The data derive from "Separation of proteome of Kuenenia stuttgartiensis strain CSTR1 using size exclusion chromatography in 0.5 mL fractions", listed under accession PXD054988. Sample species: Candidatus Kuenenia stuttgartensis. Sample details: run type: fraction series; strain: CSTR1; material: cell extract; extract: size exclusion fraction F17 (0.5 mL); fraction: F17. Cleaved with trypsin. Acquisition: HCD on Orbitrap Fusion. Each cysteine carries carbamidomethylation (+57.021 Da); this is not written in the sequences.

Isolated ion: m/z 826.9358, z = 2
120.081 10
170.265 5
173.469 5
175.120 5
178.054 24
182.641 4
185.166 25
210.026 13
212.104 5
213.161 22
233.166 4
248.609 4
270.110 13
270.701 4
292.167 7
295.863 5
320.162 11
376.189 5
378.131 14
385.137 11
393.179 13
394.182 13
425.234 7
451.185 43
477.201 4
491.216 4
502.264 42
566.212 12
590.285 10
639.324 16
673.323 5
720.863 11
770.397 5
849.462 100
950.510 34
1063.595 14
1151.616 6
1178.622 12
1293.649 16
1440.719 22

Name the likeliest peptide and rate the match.
IVFDDLTPLHPTER
Posterior probability: 99%

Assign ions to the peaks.
120.08 [imm(F)], 175.12 [y(1)], 185.17 [a(2)], 213.16 [b(2)], 378.13 [FDD internal], 425.23 [y(7)(2+)], 477.20 [VFDD internal], 491.22 [FDDL internal], 502.26 [y(4)], 590.29 [b(5)], 639.32 [y(5)], 720.86 [y(12)(2+)], 770.40 [y(13)(2+)], 849.46 [y(7)], 950.51 [y(8)], 1063.60 [y(9)], 1151.62 [b(10)], 1178.62 [y(10)], 1293.65 [y(11)], 1440.72 [y(12)]

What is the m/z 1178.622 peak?
Ion y(10) is the peak at m/z 1178.622: the last 10 residues (DLTPLHPTER), charge 1+.

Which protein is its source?
Transcription termination factor Rho (rho, Q1PUV0, Kuenenia stuttgartiensis), residues 166 to 179.